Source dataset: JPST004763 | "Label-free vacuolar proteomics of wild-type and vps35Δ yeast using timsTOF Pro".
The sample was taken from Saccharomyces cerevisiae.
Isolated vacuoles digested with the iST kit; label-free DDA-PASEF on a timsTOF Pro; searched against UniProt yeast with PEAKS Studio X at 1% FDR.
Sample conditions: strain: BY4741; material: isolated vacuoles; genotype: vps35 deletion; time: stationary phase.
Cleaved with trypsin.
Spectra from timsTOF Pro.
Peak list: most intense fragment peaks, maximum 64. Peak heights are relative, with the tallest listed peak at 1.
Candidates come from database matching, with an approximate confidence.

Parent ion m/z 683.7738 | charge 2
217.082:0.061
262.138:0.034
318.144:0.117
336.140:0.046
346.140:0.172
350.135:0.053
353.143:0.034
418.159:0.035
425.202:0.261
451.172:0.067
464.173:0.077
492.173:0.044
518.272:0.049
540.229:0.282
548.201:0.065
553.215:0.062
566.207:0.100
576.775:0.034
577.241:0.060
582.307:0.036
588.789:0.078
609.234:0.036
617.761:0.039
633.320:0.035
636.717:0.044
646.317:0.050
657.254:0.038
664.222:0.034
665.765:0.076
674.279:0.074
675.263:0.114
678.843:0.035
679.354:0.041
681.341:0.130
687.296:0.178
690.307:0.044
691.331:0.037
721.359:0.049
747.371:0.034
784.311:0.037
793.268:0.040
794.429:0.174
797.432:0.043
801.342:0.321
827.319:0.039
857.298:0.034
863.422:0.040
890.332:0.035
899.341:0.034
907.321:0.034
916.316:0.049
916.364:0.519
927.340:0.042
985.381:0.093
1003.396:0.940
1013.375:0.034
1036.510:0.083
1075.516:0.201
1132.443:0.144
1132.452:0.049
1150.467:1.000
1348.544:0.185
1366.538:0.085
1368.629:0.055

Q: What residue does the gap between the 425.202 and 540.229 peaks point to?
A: The gap comes to 115.027. The residue that fits is aspartate (D), residue mass 115.027.

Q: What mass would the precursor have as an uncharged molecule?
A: Applying (m/z − 1.00728) × 2 yields 1365.533 Da.

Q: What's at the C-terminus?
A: It is lysine (K).

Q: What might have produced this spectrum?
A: DTFSDNFDYDK
Chance of being right: 0.99
Alternatives: -

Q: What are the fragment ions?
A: 262.14 is y2+, 425.20 is y3+, 540.23 is y4+, 687.30 is y5+, 801.34 is y6+, 916.36 is y7+, 1003.40 is y8+, 1150.47 is y9+, 217.08 is b2+, 566.21 is b5+, 827.32 is b7+, 784.31 is y6-NH3+, 899.34 is y7-NH3+, 985.38 is y8-H2O+, 1132.45 is y9-H2O+, 346.14 is b3-H2O+, 548.20 is b5-H2O+, 675.26 is precursor-NH3++, 1366.54 is precursor+, 350.14 is int. FSD, 464.17 is int. FSDN, 492.17 is int. DNFD

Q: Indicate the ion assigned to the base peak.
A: Ion: y9+. m/z: 1150.467. Corresponds to the last 9 residues (FSDNFDYDK), charge 1+.